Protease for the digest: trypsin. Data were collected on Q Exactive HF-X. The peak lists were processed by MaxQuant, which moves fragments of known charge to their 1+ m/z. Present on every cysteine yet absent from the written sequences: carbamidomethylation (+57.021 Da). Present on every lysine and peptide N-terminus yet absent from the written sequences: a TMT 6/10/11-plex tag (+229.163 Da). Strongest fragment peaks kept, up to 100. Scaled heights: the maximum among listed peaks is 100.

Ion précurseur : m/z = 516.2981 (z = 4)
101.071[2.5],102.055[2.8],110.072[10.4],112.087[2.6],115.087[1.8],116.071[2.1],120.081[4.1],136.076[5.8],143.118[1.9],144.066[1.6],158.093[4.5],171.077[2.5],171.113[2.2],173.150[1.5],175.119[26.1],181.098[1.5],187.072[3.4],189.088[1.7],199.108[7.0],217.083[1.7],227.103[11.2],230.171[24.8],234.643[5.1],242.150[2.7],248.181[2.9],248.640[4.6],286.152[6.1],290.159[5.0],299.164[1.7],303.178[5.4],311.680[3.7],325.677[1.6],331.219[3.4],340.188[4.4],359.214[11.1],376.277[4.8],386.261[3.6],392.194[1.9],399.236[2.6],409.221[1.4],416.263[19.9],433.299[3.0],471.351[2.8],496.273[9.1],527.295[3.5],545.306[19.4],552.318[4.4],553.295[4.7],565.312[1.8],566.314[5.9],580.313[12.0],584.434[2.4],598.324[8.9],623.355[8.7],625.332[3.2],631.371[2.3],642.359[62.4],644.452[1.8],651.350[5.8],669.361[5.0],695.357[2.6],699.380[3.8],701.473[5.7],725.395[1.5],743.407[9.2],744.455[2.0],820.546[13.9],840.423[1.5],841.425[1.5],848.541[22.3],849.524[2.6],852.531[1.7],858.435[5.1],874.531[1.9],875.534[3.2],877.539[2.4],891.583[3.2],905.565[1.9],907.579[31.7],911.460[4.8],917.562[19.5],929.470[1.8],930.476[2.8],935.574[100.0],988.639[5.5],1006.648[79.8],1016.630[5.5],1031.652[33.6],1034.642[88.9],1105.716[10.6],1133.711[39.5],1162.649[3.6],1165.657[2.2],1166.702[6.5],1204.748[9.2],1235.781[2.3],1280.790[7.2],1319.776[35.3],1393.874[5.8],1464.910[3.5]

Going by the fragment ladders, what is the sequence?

The precursor at m/z 516.2981, charge 4+, has a neutral mass of 2061.163 Da.

Reading the y ions from the C-terminus, with water plus a proton (19.018) as the start:
y1 175.119: +156.101 = R
y2 303.178: +128.059 = Q
y3 416.263: +113.085 = L/I
y4 545.306: +129.043 = E
y5 642.359: +97.053 = P
y6 743.407: +101.048 = T
y7 858.435: +115.028 = D
y8 929.470: +71.035 = A
The whole peptide (MH+) lies 1132.70 above the last y ion, matching a gap that this step does not resolve

b ions, from the N-terminus, starting at a proton (1.007):
b2 644.452: +643.445 = a mass that would fit G + K(+229.16), after taking off the terminal +229.16
b3 701.473: +57.021 = G
b4 848.541: +147.068 = F
b5 935.574: +87.033 = S
b6 1034.642: +99.068 = V
b7 1133.711: +99.069 = V
b8 1204.748: +71.037 = A
b9 1319.776: +115.028 = D

These steps get as far as {643.445}GFSVVADTPELQR, leaving the gaps open. L = Leu or Ile.

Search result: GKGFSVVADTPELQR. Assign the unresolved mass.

643.445 = (tmt)-GK(tmt) (calculated 643.442)
The peptide's calculated mass is 2061.162 Da.

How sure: almost certain, 99%
Fragment annotation:
935.57,b5
1034.64,b6
1006.65,a6
642.36,y5
1133.71,b7
1319.78,b9
907.58,a5
175.12,y1
230.17,cleaved tag
848.54,b4
416.26,y3
917.56,b5-H2O
545.31,y4
820.55,a4
227.10,int PE
1105.72,a7
1204.75,b8
743.41,y6
199.11,int TP
286.15,y2-NH3
701.47,b3
1016.63,b6-H2O
303.18,y2
858.44,y7
911.46,y8-H2O
158.09,y1-NH3
340.19,int PEL
120.08,imm F
527.30,y4-H2O
187.07,int AD
625.33,y5-NH3
102.06,imm E
242.15,int LQ
399.24,y3-NH3
112.09,imm R-NH3
101.07,imm Q
171.11,int VA
143.12,int VA-CO
929.47,y8
644.45,b2
189.09,int DT-CO
217.08,int DT
841.43,y7-H2O 13C
725.40,y6-H2O
181.10,int TP-H2O
840.42,y7-H2O